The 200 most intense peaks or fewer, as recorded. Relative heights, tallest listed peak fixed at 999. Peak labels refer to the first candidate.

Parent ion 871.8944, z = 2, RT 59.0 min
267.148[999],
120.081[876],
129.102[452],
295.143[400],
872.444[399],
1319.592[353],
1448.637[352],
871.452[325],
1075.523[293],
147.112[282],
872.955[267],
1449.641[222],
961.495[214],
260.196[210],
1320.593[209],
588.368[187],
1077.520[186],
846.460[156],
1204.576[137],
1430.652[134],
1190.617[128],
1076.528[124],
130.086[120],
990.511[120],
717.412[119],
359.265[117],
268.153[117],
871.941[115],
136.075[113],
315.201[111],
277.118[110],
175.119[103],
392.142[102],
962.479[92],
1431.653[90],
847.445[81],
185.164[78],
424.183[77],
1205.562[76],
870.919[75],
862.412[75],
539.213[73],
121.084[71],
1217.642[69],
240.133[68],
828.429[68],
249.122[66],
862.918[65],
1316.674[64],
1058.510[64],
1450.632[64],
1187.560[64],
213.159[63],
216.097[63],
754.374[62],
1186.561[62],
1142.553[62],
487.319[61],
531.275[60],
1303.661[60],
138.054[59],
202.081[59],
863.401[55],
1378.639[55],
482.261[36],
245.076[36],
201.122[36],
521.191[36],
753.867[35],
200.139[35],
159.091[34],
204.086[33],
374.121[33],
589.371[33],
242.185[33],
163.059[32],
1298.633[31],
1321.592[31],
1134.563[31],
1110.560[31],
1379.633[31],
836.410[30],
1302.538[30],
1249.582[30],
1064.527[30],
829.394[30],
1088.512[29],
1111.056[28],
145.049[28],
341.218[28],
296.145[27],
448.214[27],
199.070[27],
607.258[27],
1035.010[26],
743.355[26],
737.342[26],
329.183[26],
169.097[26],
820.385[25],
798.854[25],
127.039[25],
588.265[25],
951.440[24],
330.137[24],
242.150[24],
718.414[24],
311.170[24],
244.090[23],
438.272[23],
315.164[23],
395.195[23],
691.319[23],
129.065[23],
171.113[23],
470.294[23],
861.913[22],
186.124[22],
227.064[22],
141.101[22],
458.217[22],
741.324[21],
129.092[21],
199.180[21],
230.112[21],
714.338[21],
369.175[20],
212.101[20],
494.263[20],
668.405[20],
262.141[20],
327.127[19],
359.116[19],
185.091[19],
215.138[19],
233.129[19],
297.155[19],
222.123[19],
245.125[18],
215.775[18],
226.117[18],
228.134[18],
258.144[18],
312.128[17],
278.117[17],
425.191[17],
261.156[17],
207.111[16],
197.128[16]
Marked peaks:
y1 +K	147.112
y2 +L	260.196
y3 +V	359.265
y4 +Q	487.319
y5 +T	588.368
y6 +E	717.412
y7 +E	846.460
y9 +ND	1075.523
y10 +E	1204.576
y11 +D	1319.592
y12 +E	1448.637
b2 +FF	295.143
b3 +E	424.183
b4 +D	539.213
y1-H2O	129.102
y1-NH3	130.086
y2-H2O	242.185
y4-NH3	470.294
y10-H2O	1186.561
a2	267.148
VL-CO internal	185.164
QV-CO internal	200.139
TQ-H2O internal	212.101
VL internal	213.159
EN-CO internal	216.097
ED-H2O internal	227.064
QV internal	228.134
TQ internal	230.112
EN internal	244.090
ED internal	245.076
FE-CO internal	249.122
FE internal	277.118
TQV-H2O internal	311.170
TQV internal	329.183
QVL internal	341.218
DEN internal	359.116
EDE internal	374.121
FED internal	392.142
imm(F)	120.081
imm(F) iso1	121.084
a2 iso1	268.153
b2 iso1	296.145
y5 iso1	589.371
y6 iso1	718.414
y9 iso1	1076.528
y10-H2O iso1	1187.560
y11 iso1	1320.593
y11 iso2	1321.592
y12 iso1	1449.641
Peptide candidates: {"FFEDENDEETQVLK": "99%"}
Error: +3.4 ppm | Share of listed intensity explained: 57% | Bonds covered: 11 of 13 | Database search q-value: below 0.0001 | Protein's organism: Nasonia vitripennis | Stretches of unproven order: N6-D7
Likely co-fragmented peptide: NSQSQFNSQGALRNPFVGADVM[Oxidation]TK, charge 3, m/z 871.42; its peaks: b2 202.081, b3 330.137, y3 395.195, y4 494.263, y8 836.410

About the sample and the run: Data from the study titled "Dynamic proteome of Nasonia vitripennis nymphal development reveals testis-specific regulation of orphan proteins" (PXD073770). The material is from Nasonia vitripennis. The digest was prepared with trypsin. Spectra were acquired on Q Exactive HF.